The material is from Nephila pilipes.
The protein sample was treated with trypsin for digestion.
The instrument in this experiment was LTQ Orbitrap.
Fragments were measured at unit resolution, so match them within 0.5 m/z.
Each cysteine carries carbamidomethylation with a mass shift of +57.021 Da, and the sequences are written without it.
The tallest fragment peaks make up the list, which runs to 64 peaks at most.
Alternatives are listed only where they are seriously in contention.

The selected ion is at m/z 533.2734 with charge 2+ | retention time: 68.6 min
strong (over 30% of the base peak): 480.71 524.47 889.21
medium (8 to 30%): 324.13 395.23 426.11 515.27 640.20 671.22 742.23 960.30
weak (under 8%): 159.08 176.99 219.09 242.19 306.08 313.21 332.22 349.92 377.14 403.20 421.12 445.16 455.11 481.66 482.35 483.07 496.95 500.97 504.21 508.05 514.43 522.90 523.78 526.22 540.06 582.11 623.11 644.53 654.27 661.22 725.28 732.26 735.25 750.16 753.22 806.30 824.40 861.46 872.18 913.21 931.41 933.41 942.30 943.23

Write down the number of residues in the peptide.
The peptide is 10 residues long.

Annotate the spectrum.
176.99 [y2] | 324.13 [y3] | 395.23 [y4] | 640.20 [y6] | 824.40 [y8] | 242.19 [b2] | 313.21 [b3] | 426.11 [b4] | 540.06 [b5] | 671.22 [b6] | 742.23 [b7] | 889.21 [b8] | 960.30 [b9] | 306.08 [y3-H2O] | 508.05 [y5-H2O] | 623.11 [y6-NH3] | 735.25 [y7-H2O] | 806.30 [y8-H2O] | 654.27 [b6-NH3] | 725.28 [b7-NH3] | 872.18 [b8-NH3] | 942.30 [b9-H2O] | 943.23 [b9-NH3] | 524.47 [p-H2O++]

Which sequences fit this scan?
{"LQALNMAFAS": 0.99}

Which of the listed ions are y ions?
y2, y3, y4, y6 and y8.

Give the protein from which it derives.
Major ampullate spidroin 2A variant 3 (MaSp2A3, A0A8X6QY56), residues 85 to 94; number of other genes with the same peptide: 7.